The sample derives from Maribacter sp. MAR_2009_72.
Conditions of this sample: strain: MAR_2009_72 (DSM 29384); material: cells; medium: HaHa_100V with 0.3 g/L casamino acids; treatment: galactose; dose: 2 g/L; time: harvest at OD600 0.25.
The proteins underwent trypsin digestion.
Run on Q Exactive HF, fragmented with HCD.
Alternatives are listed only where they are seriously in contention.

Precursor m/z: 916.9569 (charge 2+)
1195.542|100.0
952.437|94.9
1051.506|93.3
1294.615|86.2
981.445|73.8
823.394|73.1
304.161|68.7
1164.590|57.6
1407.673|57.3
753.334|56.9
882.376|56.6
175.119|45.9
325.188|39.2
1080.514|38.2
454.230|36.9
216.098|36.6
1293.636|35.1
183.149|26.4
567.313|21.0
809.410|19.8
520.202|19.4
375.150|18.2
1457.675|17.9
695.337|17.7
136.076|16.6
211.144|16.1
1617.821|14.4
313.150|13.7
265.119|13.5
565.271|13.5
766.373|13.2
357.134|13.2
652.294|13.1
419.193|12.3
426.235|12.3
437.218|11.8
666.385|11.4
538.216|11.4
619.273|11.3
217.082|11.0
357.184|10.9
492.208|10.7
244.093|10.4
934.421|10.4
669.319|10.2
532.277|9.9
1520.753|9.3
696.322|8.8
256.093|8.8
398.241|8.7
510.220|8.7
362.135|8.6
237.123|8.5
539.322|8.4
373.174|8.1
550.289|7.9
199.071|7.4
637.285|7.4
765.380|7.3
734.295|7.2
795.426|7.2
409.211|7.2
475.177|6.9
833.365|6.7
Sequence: TNPLNELVEGAYIDER
P(correct): 0.99
Modified residues: none | Mass error: +2.2 ppm | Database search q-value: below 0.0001 | Precursor neutral mass: 1831.899 Da | Order taken from the database: T1-N2
Ions assigned: {"y8": 952.437, "y9": 1051.506, "y7": 823.394, "y2": 304.161, "y10": 1164.590, "y12": 1407.673, "y1": 175.119, "int. NPL": 325.188, "int. PLNE": 454.230, "b2": 216.098, "y11": 1293.636, "int. PL-CO": 183.149, "int. PLNEL": 567.313, "y14^2": 809.410, "y5": 695.337, "imm Y": 136.076, "int. PL": 211.144, "y14": 1617.821, "b3": 313.150, "y6": 766.373, "b6-NH3": 652.294, "y3": 419.193, "b4": 426.235, "int. PLNELV": 666.385, "int. NE": 244.093, "y8-H2O": 934.421, "b6": 669.319, "y4": 532.277, "y13": 1520.753, "a4": 398.241, "b2-NH3": 199.071, "b7-NH3": 765.380, "b4-NH3": 409.211}
Probably mixed in: GTDTYVDVVEGMQFDR (2+), giving b4 375.150, y3 437.218, b5 538.216, y4 565.271, b6 637.285, y6 753.334, y7 882.376, y8 981.445, y9 1080.514, y10 1195.542, y11 1294.615, y12 1457.675